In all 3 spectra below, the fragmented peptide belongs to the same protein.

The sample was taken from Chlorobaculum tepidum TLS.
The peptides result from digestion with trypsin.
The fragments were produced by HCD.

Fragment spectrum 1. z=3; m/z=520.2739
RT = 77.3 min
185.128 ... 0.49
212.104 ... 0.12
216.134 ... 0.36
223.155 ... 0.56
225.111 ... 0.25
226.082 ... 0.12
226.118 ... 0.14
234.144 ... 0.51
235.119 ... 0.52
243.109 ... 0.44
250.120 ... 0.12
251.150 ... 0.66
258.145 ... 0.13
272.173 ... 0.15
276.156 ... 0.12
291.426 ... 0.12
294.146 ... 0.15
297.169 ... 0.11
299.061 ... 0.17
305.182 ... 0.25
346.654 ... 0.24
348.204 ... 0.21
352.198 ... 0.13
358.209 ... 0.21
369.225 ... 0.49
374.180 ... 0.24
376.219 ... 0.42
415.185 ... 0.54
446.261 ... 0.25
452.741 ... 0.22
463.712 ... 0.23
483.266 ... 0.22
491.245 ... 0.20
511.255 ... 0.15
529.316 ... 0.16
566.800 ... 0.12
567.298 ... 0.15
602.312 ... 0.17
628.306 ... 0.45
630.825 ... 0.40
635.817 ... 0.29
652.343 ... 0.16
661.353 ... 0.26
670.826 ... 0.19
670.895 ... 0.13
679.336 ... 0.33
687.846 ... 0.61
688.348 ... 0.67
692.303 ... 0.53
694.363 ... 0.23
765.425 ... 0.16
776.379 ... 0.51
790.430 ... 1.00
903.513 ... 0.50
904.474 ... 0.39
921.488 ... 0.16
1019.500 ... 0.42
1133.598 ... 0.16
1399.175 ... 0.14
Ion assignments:
ion	m/z
y2 +SK	234.144
y3 +A	305.182
y4 +A	376.219
y5 +D	491.245
y7 +GL	661.353
y8 +D	776.379
y9 +K	904.474
y9²⁺	452.741
y10 +D	1019.500
y11²⁺ +L	566.800
y12²⁺ +A	602.312
y13²⁺ +G	630.825
y14²⁺ +N	687.846
b2 +AL	185.128
y2-H2O	216.134
y4-H2O	358.209
y14-NH3²⁺	679.336
b8-H2O	765.425
internal NGA	243.109
y11²⁺ M+1	567.298
y14²⁺ M+1	688.348
Candidates, best first:
* ALNGALDKDGLDAASK, probability 99%
Looks chimeric with: SKPSTM[Oxidation]SLVAHNLPNNPPR, charge 4, m/z 519.77; its peaks: y2 272.173, y3 369.225, y4 483.266, y6 694.363, y8 921.488

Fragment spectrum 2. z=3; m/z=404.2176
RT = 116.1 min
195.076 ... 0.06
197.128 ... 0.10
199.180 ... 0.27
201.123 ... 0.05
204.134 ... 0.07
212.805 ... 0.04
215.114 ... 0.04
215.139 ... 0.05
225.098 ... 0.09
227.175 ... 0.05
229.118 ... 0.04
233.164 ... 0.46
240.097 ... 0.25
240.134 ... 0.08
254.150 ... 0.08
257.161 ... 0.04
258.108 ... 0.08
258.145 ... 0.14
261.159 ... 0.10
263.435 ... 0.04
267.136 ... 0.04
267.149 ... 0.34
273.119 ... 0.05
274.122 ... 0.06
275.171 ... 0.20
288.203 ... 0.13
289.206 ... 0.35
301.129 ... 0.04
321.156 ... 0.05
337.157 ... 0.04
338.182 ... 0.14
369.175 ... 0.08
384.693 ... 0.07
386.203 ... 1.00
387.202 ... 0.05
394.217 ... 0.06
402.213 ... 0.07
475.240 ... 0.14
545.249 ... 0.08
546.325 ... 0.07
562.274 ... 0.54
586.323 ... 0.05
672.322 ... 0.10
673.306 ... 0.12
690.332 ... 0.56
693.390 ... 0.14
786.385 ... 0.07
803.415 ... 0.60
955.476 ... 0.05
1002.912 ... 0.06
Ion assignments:
ion	m/z
y2 +YR	338.182
y3 +H	475.240
y4 +S	562.274
y5 +Q	690.332
y6 +L	803.415
y6²⁺	402.213
y2-NH3	321.156
y4-NH3	545.249
y5-H2O	672.322
y5-NH3	673.306
y5-NH3²⁺	337.157
y6-NH3	786.385
a2	267.149
Candidates, best first:
* FFILQSHYR, probability 99%

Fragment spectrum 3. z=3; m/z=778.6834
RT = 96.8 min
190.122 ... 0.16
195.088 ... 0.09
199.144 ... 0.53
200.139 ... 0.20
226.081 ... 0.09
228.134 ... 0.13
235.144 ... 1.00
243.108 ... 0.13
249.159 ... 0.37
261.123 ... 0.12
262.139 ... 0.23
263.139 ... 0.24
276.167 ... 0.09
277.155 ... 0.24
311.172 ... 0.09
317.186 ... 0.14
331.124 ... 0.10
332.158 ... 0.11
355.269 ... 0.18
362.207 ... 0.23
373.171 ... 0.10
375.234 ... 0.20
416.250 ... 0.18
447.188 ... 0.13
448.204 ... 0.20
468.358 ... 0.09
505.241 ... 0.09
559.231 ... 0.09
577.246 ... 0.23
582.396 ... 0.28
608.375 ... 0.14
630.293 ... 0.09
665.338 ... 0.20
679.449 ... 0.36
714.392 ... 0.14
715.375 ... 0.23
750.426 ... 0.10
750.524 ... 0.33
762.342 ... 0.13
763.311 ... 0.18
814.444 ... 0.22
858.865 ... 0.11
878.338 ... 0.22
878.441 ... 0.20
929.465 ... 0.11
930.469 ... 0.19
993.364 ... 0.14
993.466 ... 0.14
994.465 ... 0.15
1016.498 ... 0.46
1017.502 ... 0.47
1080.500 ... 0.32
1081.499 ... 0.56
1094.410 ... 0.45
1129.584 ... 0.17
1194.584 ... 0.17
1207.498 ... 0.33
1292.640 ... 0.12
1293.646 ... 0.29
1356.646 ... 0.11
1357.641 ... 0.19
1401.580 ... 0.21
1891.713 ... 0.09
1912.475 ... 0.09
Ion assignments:
ion	m/z
y2 +DK	262.139
y4 +GE	448.204
y5 +E	577.246
y7 +AD	763.311
y8 +D	878.338
y9 +D	993.364
y10 +T	1094.410
y11 +L	1207.498
y13 +GH	1401.580
y16²⁺ +TDV	858.865
b2 +YV	263.139
b4 +QN	505.241
y3-H2O	373.171
y5-H2O	559.231
a2	235.144
Candidates, best first:
* YVQNITDVGHLTDDADEGEDK, probability 99%
Looks chimeric with: VVYLSDGEM[Oxidation]AVVTR, charge 2, m/z 777.89; its peaks: b2 199.144, y2 276.167, b3 362.207, y3 375.234, y8 878.441, y9 993.466, y10 1080.500, y12 1356.646

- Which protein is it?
  Cysteine--tRNA ligase (cysS, Q8KAK2).

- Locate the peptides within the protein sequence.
  YVQNITDVGHLTDDADEGEDK (69-89), FFILQSHYR (308-316), ALNGALDKDGLDAASK (385-400).

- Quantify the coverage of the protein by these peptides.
  Residue count: 46 covered of 487 total (9%).